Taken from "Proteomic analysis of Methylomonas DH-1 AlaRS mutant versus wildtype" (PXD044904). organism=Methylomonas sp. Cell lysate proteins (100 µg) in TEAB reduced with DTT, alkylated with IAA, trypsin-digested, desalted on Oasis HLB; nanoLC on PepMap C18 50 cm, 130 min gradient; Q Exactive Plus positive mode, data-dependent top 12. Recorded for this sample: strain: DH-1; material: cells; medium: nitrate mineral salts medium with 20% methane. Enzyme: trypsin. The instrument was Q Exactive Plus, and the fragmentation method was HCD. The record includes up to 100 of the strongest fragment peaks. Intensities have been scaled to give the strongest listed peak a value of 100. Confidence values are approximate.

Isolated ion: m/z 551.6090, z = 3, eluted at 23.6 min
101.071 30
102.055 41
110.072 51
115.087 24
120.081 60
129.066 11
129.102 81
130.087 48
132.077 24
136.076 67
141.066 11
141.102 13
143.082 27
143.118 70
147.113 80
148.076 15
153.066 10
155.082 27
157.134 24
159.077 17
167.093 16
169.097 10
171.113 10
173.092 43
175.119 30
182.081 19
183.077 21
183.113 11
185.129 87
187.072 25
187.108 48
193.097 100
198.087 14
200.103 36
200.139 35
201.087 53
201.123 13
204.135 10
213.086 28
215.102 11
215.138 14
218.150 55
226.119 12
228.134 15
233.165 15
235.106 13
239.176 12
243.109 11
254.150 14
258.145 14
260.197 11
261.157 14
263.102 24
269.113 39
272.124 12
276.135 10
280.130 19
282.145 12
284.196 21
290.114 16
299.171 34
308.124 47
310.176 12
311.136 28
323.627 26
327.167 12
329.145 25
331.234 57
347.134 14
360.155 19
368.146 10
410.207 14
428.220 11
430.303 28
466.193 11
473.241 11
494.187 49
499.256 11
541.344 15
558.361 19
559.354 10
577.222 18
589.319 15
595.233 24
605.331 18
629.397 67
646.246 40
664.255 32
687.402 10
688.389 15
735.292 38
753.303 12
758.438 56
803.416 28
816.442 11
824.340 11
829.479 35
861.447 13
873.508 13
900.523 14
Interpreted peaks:
147.113	y1 +K
218.150	y2 +A
331.234	y3 +L
430.303	y4 +V
558.361	y5 +Q
629.397	y6 +A
758.438	y7 +E
829.479	y8 +A
900.523	y9 +A
308.124	b2 +(cam)-YS
494.187	b4 +GE
595.233	b5 +T
753.303	b7 +SA
824.340	b8 +A
129.102	y1-18
130.087	y1-17
200.139	y2-18
201.123	y2-17
290.114	b2-18
347.134	b3-18
577.222	b5-18
664.255	b6-18
735.292	b7-18
193.097	a1
280.130	a2
466.193	a4
272.124	int(AAE)
284.196	int(VLA)
299.171	int(AQV)
311.136	int(EAQ-18)
329.145	int(EAQ)
101.071	immonium Q
102.055	immonium E
136.076	immonium Y
Top hit: (cam)-YSGETSAAAEAQVLAK (prob. 70%)